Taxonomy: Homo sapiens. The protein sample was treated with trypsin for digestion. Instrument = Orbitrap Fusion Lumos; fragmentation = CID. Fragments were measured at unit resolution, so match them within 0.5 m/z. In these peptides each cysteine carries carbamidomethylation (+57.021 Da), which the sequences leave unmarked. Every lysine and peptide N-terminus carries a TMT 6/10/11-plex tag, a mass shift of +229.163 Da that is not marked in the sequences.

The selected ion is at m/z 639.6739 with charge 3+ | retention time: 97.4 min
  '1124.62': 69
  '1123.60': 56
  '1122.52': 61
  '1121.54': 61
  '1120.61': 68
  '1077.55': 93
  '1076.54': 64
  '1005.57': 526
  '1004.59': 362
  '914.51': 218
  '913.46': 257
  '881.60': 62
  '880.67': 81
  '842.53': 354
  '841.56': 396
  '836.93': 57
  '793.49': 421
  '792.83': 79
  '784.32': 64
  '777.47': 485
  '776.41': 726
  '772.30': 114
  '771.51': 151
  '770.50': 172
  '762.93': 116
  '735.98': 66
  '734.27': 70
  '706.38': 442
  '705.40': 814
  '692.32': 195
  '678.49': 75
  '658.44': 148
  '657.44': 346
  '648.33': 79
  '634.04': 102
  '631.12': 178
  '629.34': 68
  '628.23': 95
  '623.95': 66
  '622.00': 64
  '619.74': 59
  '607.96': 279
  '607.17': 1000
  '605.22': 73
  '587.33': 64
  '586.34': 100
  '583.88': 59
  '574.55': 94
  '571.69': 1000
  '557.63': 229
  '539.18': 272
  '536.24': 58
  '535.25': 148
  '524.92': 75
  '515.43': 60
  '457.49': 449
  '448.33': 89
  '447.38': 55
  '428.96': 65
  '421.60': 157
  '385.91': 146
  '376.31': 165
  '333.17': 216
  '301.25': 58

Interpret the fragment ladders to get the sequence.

For the precursor at m/z 639.6739 in charge state 3+, the neutral mass is 1916.000 Da.

y ladder, read from the C-terminal end, beginning with water plus a proton (19.018):
y? 333.17: +314.15 = a gap consistent with Q + W
y? 448.33: +115.16 = D
y? 535.25: +86.92 = S
y? 648.33: +113.08 = L/I
y? 705.40: +57.07 = G
y? 776.41: +71.01 = A
y? 913.46: +137.05 = H
y? 1076.54: +163.08 = Y
Subtract the last y ion from the whole peptide (MH+): 840.47 = a gap, not read here

b series, read from the N-terminus, beginning at a proton (1.007):
b? 515.43: +514.42 = a gap consistent with E + R, or V + W, after taking off the terminal +229.16
b? 586.34: +70.91 = A
b? 657.44: +71.10 = A
b? 770.50: +113.06 = L/I
b? 841.56: +71.06 = A
b? 1004.59: +163.03 = Y

These singly charged ions give only part of the sequence: <514.42>AALAYHAGLSD<314.15>. I and L are not distinguished.

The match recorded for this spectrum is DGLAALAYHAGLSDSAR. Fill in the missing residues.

[TMT6plex]-DGL accounts for the 514.42 gap (calc. 514.295).
SAR accounts for the 314.15 gap (calc. 314.170).
Total: 1915.995 Da calculated, 1916.000 Da from the precursor.

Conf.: very high
Peak identities: 333.17: y3; 385.91: b6 2+; 448.33: y4; 457.49: y9 2+; 515.43: b3; 535.25: y5; 536.24: y5 isotope; 539.18: y10 2+; 571.69: b9 2+; 574.55: y11 2+; 586.34: b4; 607.17: b10 2+; 631.12: y12 2+; 634.04: p-H2O 3+; 648.33: y6; 657.44: b5; 658.44: b5 isotope; 692.32: b12 2+; 705.40: y7; 706.38: y7 isotope; 770.50: b6; 776.41: y8; 841.56: b7; 913.46: y9; 1004.59: b8; 1076.54: y10